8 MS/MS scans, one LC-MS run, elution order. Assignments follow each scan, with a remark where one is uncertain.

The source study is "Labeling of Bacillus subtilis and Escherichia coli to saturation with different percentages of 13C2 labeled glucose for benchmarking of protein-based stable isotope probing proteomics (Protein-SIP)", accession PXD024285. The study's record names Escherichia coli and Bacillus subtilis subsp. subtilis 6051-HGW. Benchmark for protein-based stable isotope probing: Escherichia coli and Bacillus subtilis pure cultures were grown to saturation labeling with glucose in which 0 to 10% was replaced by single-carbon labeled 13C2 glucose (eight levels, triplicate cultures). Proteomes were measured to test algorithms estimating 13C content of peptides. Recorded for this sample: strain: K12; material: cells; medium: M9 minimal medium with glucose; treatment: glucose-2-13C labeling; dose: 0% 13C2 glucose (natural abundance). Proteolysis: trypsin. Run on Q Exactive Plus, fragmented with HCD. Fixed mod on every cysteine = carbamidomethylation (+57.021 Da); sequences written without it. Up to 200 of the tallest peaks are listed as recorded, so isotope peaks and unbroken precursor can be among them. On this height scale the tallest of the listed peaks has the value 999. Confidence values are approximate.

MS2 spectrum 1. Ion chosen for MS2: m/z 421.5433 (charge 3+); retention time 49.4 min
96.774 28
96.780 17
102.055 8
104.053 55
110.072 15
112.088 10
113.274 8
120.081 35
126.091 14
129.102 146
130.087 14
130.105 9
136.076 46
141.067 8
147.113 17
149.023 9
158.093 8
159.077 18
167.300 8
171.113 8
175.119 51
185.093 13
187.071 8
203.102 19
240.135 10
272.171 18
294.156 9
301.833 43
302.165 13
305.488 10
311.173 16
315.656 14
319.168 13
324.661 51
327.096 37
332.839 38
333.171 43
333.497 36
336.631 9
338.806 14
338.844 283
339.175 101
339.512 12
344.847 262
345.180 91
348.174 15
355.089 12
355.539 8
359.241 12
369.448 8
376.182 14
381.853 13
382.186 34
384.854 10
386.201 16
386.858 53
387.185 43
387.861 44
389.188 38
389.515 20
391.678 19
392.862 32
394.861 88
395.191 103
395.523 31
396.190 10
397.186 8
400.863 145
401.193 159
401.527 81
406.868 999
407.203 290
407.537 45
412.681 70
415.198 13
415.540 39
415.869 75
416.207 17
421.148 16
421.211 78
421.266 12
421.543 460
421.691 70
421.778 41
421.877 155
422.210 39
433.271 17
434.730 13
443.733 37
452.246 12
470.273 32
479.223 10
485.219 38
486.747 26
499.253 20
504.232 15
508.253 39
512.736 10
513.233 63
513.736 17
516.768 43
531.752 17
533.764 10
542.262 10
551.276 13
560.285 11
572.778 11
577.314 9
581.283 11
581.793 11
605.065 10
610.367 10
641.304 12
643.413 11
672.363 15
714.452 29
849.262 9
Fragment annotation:
mz,ion
104.05,imm M
112.09,imm R-NH3
129.10,y1-H2O
130.09,y1-NH3
130.11,y1-H2O isotope
136.08,imm Y
141.07,b2-H2O
147.11,y1
158.09,b3++
159.08,b2
387.86,y10+++
415.54,p-H2O+++
415.87,p-NH3+++
416.21,p-NH3+++ isotope
421.54,p+++
421.88,p+++ isotope
422.21,p+++ 2nd isotope
572.78,y10-NH3++
641.30,b5
First choice: TGRYYAM[Oxidation]VTGK, probability 60%

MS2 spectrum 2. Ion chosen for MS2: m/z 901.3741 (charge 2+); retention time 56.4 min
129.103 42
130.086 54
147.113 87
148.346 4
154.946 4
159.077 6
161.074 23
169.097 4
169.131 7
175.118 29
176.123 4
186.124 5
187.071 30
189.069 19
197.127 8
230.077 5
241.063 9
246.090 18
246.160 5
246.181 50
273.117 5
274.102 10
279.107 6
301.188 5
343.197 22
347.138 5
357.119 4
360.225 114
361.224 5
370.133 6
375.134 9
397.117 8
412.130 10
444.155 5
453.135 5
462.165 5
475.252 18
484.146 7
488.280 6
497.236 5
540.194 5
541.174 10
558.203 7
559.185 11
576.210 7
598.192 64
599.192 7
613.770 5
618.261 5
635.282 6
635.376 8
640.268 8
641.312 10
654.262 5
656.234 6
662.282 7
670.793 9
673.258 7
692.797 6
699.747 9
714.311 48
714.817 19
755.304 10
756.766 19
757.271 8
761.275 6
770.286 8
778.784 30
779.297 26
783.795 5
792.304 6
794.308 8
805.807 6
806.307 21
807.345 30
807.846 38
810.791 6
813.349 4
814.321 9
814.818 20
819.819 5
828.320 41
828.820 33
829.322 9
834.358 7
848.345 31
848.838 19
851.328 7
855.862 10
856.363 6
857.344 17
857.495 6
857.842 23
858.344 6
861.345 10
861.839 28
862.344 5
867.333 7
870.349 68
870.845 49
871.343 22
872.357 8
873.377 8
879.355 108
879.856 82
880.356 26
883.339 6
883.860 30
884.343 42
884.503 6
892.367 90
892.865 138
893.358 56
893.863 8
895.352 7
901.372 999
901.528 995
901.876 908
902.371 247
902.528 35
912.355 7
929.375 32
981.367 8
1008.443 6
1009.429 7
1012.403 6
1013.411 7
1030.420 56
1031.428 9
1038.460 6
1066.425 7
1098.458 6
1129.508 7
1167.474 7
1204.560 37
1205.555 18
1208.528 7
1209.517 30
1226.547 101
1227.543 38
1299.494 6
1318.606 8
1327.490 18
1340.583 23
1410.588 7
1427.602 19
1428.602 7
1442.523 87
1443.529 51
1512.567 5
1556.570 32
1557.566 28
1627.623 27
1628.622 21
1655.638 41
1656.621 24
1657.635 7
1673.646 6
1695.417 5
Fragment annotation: nothing assigned
First choice: unidentified

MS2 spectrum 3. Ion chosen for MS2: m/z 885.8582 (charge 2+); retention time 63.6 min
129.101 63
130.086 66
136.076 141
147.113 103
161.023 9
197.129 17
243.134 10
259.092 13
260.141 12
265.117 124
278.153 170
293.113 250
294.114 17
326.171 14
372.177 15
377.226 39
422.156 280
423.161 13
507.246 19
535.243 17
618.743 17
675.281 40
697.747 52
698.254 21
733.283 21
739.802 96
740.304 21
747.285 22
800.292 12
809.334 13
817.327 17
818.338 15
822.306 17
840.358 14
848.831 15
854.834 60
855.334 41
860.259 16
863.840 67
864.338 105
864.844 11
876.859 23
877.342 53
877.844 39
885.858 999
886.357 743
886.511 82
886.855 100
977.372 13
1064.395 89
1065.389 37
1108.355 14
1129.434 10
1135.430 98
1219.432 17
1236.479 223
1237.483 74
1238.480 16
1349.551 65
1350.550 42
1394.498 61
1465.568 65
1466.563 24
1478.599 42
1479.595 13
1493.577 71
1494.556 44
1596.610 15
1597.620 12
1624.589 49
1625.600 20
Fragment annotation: nothing assigned
First choice: no reliable match

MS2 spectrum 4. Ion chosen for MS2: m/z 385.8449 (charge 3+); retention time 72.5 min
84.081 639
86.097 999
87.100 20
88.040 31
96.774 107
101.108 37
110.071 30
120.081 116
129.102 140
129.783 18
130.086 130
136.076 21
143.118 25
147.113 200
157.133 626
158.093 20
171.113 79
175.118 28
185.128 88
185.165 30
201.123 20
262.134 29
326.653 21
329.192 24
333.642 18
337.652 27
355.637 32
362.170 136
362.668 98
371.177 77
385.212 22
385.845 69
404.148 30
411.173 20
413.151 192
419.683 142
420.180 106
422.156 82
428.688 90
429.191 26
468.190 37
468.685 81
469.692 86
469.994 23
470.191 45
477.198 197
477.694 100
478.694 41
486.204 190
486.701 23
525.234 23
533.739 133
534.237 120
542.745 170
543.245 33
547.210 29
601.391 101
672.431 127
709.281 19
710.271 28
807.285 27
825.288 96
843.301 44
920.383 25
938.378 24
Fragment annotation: nothing assigned
First choice: unknown

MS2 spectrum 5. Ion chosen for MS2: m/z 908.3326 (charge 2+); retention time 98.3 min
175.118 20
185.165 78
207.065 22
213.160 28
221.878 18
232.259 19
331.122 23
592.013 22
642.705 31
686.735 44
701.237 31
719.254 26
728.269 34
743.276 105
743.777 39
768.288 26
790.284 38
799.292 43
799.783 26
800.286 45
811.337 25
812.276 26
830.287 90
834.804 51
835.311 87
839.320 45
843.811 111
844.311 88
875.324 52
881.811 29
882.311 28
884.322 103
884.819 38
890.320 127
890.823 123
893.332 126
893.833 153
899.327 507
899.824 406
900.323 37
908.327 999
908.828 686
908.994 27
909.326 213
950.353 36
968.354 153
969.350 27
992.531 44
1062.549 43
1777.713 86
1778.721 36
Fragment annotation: nothing assigned
First choice: no confident match

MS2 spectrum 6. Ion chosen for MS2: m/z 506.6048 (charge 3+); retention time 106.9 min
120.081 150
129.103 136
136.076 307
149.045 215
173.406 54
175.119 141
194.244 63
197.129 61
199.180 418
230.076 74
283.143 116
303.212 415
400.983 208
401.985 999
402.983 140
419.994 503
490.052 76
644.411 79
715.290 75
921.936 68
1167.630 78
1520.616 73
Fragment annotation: nothing assigned
First choice: no reliable match

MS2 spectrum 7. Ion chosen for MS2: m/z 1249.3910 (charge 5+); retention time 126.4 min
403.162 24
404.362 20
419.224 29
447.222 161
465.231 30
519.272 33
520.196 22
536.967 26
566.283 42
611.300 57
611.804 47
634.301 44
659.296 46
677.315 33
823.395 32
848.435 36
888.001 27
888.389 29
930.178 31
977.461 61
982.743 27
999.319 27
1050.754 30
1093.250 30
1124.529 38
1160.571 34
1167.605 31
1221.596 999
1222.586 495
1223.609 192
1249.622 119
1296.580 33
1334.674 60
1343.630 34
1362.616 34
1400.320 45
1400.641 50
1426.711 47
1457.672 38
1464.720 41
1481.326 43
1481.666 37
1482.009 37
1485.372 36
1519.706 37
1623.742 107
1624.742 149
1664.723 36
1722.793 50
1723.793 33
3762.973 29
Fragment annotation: nothing assigned
First choice: no confident match

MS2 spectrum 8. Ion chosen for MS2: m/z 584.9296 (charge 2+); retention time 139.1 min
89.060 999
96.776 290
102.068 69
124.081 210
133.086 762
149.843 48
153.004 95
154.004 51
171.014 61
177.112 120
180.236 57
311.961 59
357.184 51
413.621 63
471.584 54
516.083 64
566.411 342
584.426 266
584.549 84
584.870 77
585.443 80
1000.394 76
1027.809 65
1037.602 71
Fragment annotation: nothing assigned
First choice: not identified